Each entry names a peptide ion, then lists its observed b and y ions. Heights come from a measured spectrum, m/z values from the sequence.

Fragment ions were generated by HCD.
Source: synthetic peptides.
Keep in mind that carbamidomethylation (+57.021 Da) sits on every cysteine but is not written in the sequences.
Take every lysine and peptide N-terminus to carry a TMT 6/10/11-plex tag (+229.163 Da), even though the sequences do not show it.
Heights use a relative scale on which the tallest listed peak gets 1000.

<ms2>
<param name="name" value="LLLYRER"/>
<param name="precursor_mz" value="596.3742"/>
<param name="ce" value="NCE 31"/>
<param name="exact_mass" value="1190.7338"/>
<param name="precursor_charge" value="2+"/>
<masses>175.119 304.162 343.254 444.797 456.338 509.318 569.422 623.326 732.486 736.410 849.494 888.587 1017.629</masses>
<heights>1000 70 250 60 130 270 120 70 60 110 160 90 750</heights>
<assignment>"y1" "y2" "b1" "b5(2+)" "b2" "b6(2+)" "b3" "y4" "b4" "y5" "y6" "b5" "b6"</assignment>
</ms2>

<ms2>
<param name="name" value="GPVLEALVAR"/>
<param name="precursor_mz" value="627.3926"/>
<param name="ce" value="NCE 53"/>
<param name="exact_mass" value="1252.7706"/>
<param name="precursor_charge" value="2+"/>
<masses>175.119 246.156 287.192 345.224 384.244 458.309 483.313 529.346 596.397 658.388 725.440 771.472 796.477 967.594</masses>
<heights>840 150 520 50 150 40 1000 130 730 30 730 30 160 20</heights>
<assignment>"y1" "y2" "b1" "y3" "b2" "y4" "b3" "y5" "b4" "y6" "b5" "y7" "b6" "y9"</assignment>
</ms2>

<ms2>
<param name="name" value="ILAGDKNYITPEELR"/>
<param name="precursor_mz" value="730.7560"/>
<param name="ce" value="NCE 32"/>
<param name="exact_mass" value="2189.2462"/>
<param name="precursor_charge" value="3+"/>
<masses>175.119 288.203 343.254 417.246 456.338 585.866 643.341 667.398 699.424 723.940 744.389 746.422 774.464 832.446 857.473 867.965 887.511 924.507 952.032 1008.575</masses>
<heights>428 1000 428 143 143 143 143 286 571 428 143 714 571 143 143 143 143 428 571 143</heights>
<assignment>"y1" "y2" "b1" "y3" "b2" "b7(2+)" "y5" "b8(2+)" "b5" "b9(2+)" "y6" "y10(2+)" "b10(2+)" "y12(2+)" "y7" "y13(2+)" "b12(2+)" "y14(2+)" "b13(2+)" "b14(2+)"</assignment>
</ms2>

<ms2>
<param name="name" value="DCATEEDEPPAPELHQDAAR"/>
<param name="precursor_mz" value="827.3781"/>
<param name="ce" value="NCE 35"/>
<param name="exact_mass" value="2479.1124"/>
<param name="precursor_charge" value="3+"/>
<masses>175.119 246.156 317.193 345.197 349.172 405.714 432.220 470.236 505.228 518.762 554.281 560.279 576.265 602.807 651.333 677.313 697.338 806.355 810.422 935.398 939.464 1036.517 1050.425 1107.554 1179.467 1204.607 1276.520 1301.660 1444.610</masses>
<heights>120 30 310 130 80 50 80 20 140 420 60 180 280 130 550 300 260 450 210 230 90 840 1000 220 850 720 30 230 30</heights>
<assignment>"y1" "y2" "y3" "b1" "y6(2+)" "y7(2+)" "y4" "y8(2+)" "b2" "y9(2+)" "y10(2+)" "y5" "b3" "y11(2+)" "y12(2+)" "b4" "y6" "b5" "y7" "b6" "y8" "y9" "b7" "y10" "b8" "y11" "b9" "y12" "b11"</assignment>
</ms2>

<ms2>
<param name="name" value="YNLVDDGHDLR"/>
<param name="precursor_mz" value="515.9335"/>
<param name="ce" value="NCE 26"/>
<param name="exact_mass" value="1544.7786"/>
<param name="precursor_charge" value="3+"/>
<masses>175.119 270.648 288.203 299.159 356.672 403.230 414.186 463.720 507.276 572.285 597.310 620.361 629.799 712.337 719.429 827.364 834.456 926.433 949.483 1006.504</masses>
<heights>100 120 490 270 310 120 210 80 630 20 260 1000 490 190 100 850 180 100 130 50</heights>
<assignment>"y1" "y4(2+)" "y2" "y5(2+)" "y6(2+)" "y3" "y7(2+)" "y8(2+)" "b2" "b8(2+)" "y5" "b3" "b9(2+)" "y6" "b4" "y7" "b5" "y8" "b6" "b7"</assignment>
</ms2>

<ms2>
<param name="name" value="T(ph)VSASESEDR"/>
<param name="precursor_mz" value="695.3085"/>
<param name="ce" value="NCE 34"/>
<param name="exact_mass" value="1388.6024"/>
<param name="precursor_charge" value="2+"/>
<masses>175.119 290.146 411.184 506.221 510.253 597.285 635.263 668.322 722.295 793.332 880.364 884.396 979.433 1100.471 1215.498</masses>
<heights>1000 500 430 380 50 50 90 80 130 130 520 90 610 70 130</heights>
<assignment>"y1" "y2" "b1" "y4" "b2" "b3" "y5" "b4" "y6" "y7" "y8" "b6" "y9" "b8" "b9"</assignment>
</ms2>

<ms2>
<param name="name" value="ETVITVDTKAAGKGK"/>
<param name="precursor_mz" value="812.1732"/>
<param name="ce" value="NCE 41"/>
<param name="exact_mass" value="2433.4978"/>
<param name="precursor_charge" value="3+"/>
<masses>359.213 376.276 433.297 460.260 559.329 672.413 673.958 723.434 724.482 773.461 831.529 847.577 882.053 918.614 987.556 988.130 989.651</masses>
<heights>810 890 340 870 1000 530 200 100 550 410 140 300 120 240 430 130 270</heights>
<assignment>"b1" "y1" "y2" "b2" "b3" "b4" "y7(2+)" "b9(2+)" "y8(2+)" "b5" "y10(2+)" "y4" "y11(2+)" "y5" "b7" "y13(2+)" "y6"</assignment>
</ms2>

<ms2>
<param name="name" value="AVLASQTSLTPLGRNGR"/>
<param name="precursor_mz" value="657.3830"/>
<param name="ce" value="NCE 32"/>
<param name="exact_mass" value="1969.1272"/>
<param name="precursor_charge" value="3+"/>
<masses>175.119 232.140 251.646 280.157 301.207 346.183 385.225 400.276 435.749 492.291 513.360 535.807 559.306 584.397 586.331 650.360 671.429 693.876 729.395 769.443 785.937 799.488 812.983 835.471 870.004 870.490 898.515 900.535 983.574 987.567 1070.607 1100.651 1171.654 1201.699 1386.745 1457.782</masses>
<heights>270 70 20 40 450 140 360 530 110 80 730 100 60 1000 80 40 530 90 200 500 270 340 20 240 30 240 190 150 70 230 90 40 60 50 20 40</heights>
<assignment>"y1" "y2" "y4(2+)" "y5(2+)" "b1" "y3" "y7(2+)" "b2" "y8(2+)" "y9(2+)" "b3" "y10(2+)" "y5" "b4" "y11(2+)" "y12(2+)" "b5" "y13(2+)" "y14(2+)" "y7" "y15(2+)" "b6" "b14(2+)" "y16(2+)" "b15(2+)" "y8" "b16(2+)" "b7" "y9" "b8" "y10" "b9" "y11" "b10" "y13" "y14"</assignment>
</ms2>

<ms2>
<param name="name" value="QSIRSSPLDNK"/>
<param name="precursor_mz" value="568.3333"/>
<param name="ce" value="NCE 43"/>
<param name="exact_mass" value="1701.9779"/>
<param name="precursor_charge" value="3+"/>
<masses>303.176 357.727 358.229 376.276 401.243 408.245 444.759 445.261 490.319 493.285 549.827 558.345 573.327 605.346 607.341 629.869 664.362 673.385 718.430 815.482 902.514 985.563 989.547 1213.674</masses>
<heights>30 250 410 470 70 90 70 440 1000 30 40 430 40 560 810 50 90 250 200 320 40 40 60 40</heights>
<assignment>"y3(2+)" "b4(2+)" "b1" "y1" "b5(2+)" "y5(2+)" "b6(2+)" "b2" "y2" "b7(2+)" "b8(2+)" "b3" "y8(2+)" "y3" "b9(2+)" "y9(2+)" "b10(2+)" "y10(2+)" "y4" "y5" "y6" "b7" "y7" "b9"</assignment>
</ms2>

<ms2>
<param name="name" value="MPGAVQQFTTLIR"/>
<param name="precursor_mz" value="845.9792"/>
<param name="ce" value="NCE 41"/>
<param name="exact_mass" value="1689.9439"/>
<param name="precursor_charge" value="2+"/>
<masses>175.119 288.203 361.211 401.287 502.335 515.285 586.322 603.382 685.390 750.451 813.449 878.509 941.508 1006.568 1105.636 1233.695 1330.748</masses>
<heights>750 90 1000 60 150 170 530 120 400 160 240 140 200 130 80 90 610</heights>
<assignment>"y1" "y2" "b1" "y3" "y4" "b3" "b4" "y5" "b5" "y6" "b6" "y7" "b7" "y8" "y9" "y11" "y12"</assignment>
</ms2>